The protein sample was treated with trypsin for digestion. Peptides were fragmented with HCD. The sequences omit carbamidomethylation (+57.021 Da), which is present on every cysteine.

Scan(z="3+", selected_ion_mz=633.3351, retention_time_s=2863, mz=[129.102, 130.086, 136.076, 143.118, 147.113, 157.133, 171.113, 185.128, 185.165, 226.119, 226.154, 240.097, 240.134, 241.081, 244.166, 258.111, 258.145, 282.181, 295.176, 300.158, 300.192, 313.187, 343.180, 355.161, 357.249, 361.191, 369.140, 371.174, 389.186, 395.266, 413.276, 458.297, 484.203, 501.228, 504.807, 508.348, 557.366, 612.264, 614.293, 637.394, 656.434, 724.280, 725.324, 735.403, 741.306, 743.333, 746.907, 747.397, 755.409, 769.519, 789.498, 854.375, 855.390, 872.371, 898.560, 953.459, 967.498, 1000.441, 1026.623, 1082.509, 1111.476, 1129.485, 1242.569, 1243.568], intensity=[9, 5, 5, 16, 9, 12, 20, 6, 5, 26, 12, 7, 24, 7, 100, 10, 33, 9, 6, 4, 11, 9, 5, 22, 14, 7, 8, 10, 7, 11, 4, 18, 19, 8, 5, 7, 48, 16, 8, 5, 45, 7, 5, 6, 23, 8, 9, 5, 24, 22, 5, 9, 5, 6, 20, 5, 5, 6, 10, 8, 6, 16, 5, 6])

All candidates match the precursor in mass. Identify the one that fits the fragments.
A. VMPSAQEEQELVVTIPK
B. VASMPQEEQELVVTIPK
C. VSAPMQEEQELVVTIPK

B
The b and y ion matches total 15 for A, 18 for B and 16 for C.

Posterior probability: 99%
Annotated peaks: 147.113 [y_1], 244.166 [y_2], 357.249 [y_3], 458.297 [y_4], 557.366 [y_5], 656.434 [y_6], 769.519 [y_7], 898.560 [y_8], 1026.623 [y_9], 755.409 [y_13++], 171.113 [b_2], 258.145 [b_3], 389.186 [b_4], 614.293 [b_6], 743.333 [b_7], 1000.441 [b_9], 1129.485 [b_10], 1242.569 [b_11], 129.102 [y_1-H2O], 130.086 [y_1-NH3], 226.154 [y_2-H2O], 504.807 [y_9-H2O++], 240.134 [b_3-H2O], 371.174 [b_4-H2O], 725.324 [b_7-H2O], 854.375 [b_8-H2O], 1111.476 [b_10-H2O], 143.118 [a_2], 361.191 [a_4], 226.119 [int(PQ)], 240.097 [int(QE-H2O)], 258.111 [int(QE)], 282.181 [int(VVT-H2O)], 300.192 [int(VVT)], 355.161 [int(PQE)], 413.276 [int(LVVT)], 484.203 [int(PQEE)], 612.264 [int(PQEEQ)], 741.306 [int(PQEEQE)], 1243.568 [b_11 M+1]